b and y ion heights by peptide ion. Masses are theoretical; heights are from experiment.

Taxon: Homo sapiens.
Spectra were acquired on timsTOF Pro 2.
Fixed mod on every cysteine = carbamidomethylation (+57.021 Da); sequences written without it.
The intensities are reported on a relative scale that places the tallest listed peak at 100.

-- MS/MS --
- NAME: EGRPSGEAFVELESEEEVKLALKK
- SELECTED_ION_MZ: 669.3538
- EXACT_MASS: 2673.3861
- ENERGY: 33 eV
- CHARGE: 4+
275.208/26 = y(2)
343.172/59 = b(3)
388.292/17 = y(3)
392.683/19 = b(8) 2+
459.329/47 = y(4)
466.217/29 = b(9) 2+
515.751/37 = b(10) 2+
529.334/53 = y(9) 2+
572.413/36 = y(5)
593.856/24 = y(10) 2+
637.372/27 = y(11) 2+
700.508/18 = y(6)
701.336/9 = b(13) 2+
701.893/65 = y(12) 2+
713.321/100 = b(7)
758.435/65 = y(13) 2+
784.358/53 = b(8)
799.576/31 = y(7)
822.956/56 = y(14) 2+
872.491/37 = y(15) 2+
928.619/8 = y(8)
931.427/61 = b(9)
946.025/72 = y(16) 2+
1030.495/18 = b(10)
1057.662/19 = y(9)
1159.538/19 = b(11)
1186.704/9 = y(10)
1273.736/57 = y(11)
1402.779/10 = y(12)
1515.863/26 = y(13)

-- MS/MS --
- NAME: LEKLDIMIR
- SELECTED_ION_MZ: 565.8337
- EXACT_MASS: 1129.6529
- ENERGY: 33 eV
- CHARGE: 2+
243.134/42 = b(2)
288.203/53 = y(2)
371.229/21 = b(3)
419.243/32 = y(3)
532.328/100 = y(4)
647.354/79 = y(5)
760.439/97 = y(6)
888.534/21 = y(7)
1017.576/24 = y(8)

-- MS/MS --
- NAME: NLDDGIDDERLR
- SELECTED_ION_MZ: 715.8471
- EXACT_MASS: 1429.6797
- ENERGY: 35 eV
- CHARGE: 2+
288.203/83 = y(2)
444.304/76 = y(3)
458.188/27 = b(4)
515.210/100 = b(5)
573.347/83 = y(4)
688.374/77 = y(5)
743.321/100 = b(7)
803.401/35 = y(6)
858.348/13 = b(8)
1203.560/17 = y(10)
1256.575/13 = b(11)

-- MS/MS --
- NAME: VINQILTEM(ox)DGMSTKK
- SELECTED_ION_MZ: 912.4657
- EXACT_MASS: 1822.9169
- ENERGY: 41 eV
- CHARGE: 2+
275.208/100 = y(2)
327.203/30 = b(3)
455.261/31 = b(4)
463.287/29 = y(4)
568.345/89 = b(5)
651.349/33 = y(6)
681.429/54 = b(6)
911.520/19 = b(8)
913.412/14 = y(8)
1042.454/36 = y(9)
1143.502/90 = y(10)
1173.582/14 = b(10)
1256.586/33 = y(11)
1497.729/79 = y(13)
1611.772/14 = y(14)

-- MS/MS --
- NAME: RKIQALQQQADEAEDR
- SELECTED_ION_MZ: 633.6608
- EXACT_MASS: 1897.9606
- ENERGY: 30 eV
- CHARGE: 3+
355.737/47 = b(6) 2+
398.287/60 = b(3)
419.188/49 = y(3)
419.767/25 = b(7) 2+
483.796/47 = b(8) 2+
490.226/100 = y(4)
547.825/66 = b(9) 2+
583.344/47 = b(10) 2+
595.258/50 = y(10) 2+
597.383/83 = b(5)
619.268/62 = y(5)
640.857/72 = b(11) 2+
710.467/59 = b(6)
734.295/12 = y(6)
805.332/23 = y(7)
838.526/29 = b(7)
933.391/77 = y(8)
966.584/23 = b(8)
1061.449/68 = y(9)
1189.508/12 = y(10)

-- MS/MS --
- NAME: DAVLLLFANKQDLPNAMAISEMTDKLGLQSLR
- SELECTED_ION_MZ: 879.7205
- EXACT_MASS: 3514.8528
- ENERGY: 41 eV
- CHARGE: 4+
286.140/29 = b(3)
399.224/45 = b(4)
503.294/7 = y(4)
512.308/35 = b(5)
625.392/23 = b(6)
631.350/35 = y(11) 2+
664.864/52 = b(12) 2+
673.399/42 = y(6)
695.872/8 = y(12) 2+
739.388/28 = y(13) 2+
772.460/21 = b(7)
786.483/34 = y(7)
795.930/40 = y(14) 2+
826.954/9 = b(15) 2+
831.448/7 = y(15) 2+
862.473/18 = b(16) 2+
896.968/100 = y(16) 2+
914.578/53 = y(8)
932.487/37 = y(17) 2+
989.508/21 = y(18) 2+
1029.605/15 = y(9)
1038.035/8 = y(19) 2+
1094.577/17 = y(20) 2+
1213.694/9 = b(11)
1216.120/54 = y(22) 2+
1261.693/17 = y(11)
1328.721/24 = b(12)
1337.189/21 = y(24) 2+
1372.707/16 = y(25) 2+
1441.805/30 = b(13)

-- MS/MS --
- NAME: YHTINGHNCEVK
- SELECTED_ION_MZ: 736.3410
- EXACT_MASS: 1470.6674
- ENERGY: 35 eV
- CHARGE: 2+
301.130/100 = b(2)
402.177/51 = b(3)
515.261/11 = b(4)
535.254/17 = y(4)
629.304/43 = b(5)
649.297/26 = y(5)
786.356/22 = y(6)
823.385/7 = b(7)
843.378/34 = y(7)
937.427/29 = b(8)
957.421/25 = y(8)
1070.505/15 = y(9)
1171.552/50 = y(10)
1226.501/6 = b(10)
1308.611/25 = y(11)
1325.569/14 = b(11)

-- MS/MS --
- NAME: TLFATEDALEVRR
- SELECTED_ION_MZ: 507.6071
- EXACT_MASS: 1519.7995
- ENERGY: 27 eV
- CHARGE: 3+
544.788/49 = y(9) 2+
580.307/52 = y(10) 2+
653.841/100 = y(11) 2+
672.415/66 = y(5)
858.479/12 = y(7)

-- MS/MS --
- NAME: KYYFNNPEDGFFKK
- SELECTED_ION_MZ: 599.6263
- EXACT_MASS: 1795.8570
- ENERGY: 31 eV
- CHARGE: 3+
275.208/22 = y(2)
292.166/24 = b(2)
422.276/26 = y(3)
455.229/26 = b(3)
484.248/100 = y(8) 2+
541.269/13 = y(9) 2+
569.345/10 = y(4)
602.297/4 = b(4)
626.366/10 = y(5)
716.340/15 = b(5)
741.393/42 = y(6)
830.383/36 = b(6)
870.436/30 = y(7)
967.488/24 = y(8)

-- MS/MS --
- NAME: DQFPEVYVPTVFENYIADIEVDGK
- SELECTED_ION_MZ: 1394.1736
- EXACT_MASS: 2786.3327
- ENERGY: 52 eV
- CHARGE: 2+
204.134/18 = y(2)
319.161/16 = y(3)
391.161/39 = b(3)
547.272/36 = y(5)
617.257/31 = b(5)
660.356/38 = y(6)
716.325/28 = b(6)
775.383/8 = y(7)
846.420/16 = y(8)
879.388/9 = b(7)
959.504/33 = y(9)
978.457/100 = b(8)
1075.510/8 = b(9)
1122.568/10 = y(10)
1236.611/30 = y(11)
1275.626/56 = b(11)
1365.653/16 = y(12)
1512.722/36 = y(13)
1611.790/17 = y(14)